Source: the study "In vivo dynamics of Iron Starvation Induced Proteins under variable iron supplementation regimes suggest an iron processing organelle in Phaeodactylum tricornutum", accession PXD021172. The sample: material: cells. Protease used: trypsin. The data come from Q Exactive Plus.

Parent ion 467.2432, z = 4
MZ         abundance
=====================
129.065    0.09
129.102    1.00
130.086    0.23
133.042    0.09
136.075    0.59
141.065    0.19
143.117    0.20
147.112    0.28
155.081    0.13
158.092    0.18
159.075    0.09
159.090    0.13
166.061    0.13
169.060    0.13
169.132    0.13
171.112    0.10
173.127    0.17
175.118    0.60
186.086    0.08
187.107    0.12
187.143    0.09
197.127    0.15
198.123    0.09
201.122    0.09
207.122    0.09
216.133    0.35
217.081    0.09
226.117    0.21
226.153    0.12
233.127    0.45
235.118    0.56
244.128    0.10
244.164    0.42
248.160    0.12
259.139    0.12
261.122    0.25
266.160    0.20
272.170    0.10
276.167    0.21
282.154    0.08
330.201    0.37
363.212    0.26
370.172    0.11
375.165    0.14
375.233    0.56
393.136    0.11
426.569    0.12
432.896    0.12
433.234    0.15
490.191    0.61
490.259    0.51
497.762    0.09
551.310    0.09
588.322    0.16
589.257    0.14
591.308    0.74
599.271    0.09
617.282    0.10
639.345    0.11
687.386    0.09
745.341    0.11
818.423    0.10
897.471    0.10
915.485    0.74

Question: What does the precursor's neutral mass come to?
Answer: The expression (m/z − 1.00728) × 4 evaluates to 1864.944 Da.

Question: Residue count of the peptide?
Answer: A total of 17 residues.

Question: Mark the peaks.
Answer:
ion	m/z
y1 +R	175.118
y2 +T	276.167
y3 +V	375.233
y4 +D	490.259
y5 +T	591.308
y8 +GAV	818.423
y9 +P	915.485
y12 2+ +PHK	639.345
y12 3+	426.569
b2 +VP	197.127
b5 +YND	589.257
y1-NH3	158.092
y2-NH3	259.139
y9-H2O	897.471
a2	169.132
internal PGA	226.117
internal PHK	363.212
internal PYN	375.165
internal YND	393.136
internal PYND	490.191
internal PHKPGA	588.322
imm Y	136.075

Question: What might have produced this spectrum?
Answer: VPYNDPHKPGAVTDVTR (prob. 0.99)

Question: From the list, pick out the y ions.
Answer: y1, y2, y3, y4, y5, y8, y9 and y12.

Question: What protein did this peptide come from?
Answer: Protein kinase domain-containing protein (PTTT1_LOCUS25246, A0A8J9SA30), residues 38 to 54.

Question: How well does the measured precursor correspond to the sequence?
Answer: The computed m/z is 467.2431; the error is therefore +0.3 ppm.

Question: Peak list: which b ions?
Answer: b2 and b5.